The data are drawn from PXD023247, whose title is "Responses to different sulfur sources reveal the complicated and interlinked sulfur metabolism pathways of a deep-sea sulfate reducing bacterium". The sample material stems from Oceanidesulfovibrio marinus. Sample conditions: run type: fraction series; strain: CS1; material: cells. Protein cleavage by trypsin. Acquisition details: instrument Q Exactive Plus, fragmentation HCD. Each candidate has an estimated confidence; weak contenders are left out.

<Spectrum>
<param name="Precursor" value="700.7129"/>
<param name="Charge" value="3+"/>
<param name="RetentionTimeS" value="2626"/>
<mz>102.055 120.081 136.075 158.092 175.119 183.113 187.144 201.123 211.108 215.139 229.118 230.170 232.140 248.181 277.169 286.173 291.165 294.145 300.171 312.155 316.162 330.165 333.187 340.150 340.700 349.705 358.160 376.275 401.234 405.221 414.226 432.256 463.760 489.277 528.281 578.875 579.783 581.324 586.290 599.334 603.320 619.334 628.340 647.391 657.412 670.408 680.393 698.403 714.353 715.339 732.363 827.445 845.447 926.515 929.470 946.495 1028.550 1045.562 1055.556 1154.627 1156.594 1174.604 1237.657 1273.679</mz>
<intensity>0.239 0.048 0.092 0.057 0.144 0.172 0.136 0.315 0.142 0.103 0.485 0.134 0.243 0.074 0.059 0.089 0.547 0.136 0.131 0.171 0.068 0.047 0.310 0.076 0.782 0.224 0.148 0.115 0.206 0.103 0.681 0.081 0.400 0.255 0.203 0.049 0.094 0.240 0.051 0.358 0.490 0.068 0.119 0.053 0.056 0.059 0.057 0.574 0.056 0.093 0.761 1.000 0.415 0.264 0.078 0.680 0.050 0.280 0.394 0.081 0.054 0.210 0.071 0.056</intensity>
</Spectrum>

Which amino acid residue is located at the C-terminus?
Arginine, i.e. R.

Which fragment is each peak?
y1 175.119 | y2 232.140 | y3 333.187 | y4 432.256 | y5 489.277 | y6 603.320 | y7 732.363 | y8 845.447 | y9 946.495 | y10 1045.562 | y11 1174.604 | y12 1273.679 | b2 401.234 | b4 599.334 | b5 698.403 | b6 827.445 | b7 926.515 | b8 1055.556 | b9 1154.627 | y1-NH3 158.092 | y3-NH3 316.162 | y6-NH3 586.290 | y7-H2O 714.353 | y7-NH3 715.339 | y8-H2O++ 414.226 | y9-NH3 929.470 | y11-H2O 1156.594 | y12-H2O++ 628.340 | b4-H2O 581.324 | b5-H2O 680.393 | b10-H2O 1237.657 | a5 670.408 | int(TV-H2O) 183.113 | int(TL-CO) 187.144 | int(TV) 201.123 | int(VE-H2O) 211.108 | int(TL) 215.139 | int(VE) 229.118 | int(TVE-H2O) 312.155 | int(TVE) 330.165 | int(EVE-H2O) 340.150 | int(EVE) 358.160 | Imm-E 102.055 | intact tag 230.170

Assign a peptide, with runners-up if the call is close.
(+229.16)-GNPTVEVEVTLENGVTGR
Confidence: 0.99

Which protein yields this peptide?
Enolase (eno, A0A6P1ZJP1), residues 17 to 34.

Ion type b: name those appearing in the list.
b2, b4, b5, b6, b7, b8 and b9.

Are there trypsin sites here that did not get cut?
No, none.

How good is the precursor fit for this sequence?
Taking 700.7093 as the calculated m/z, the error equals +5.1 ppm.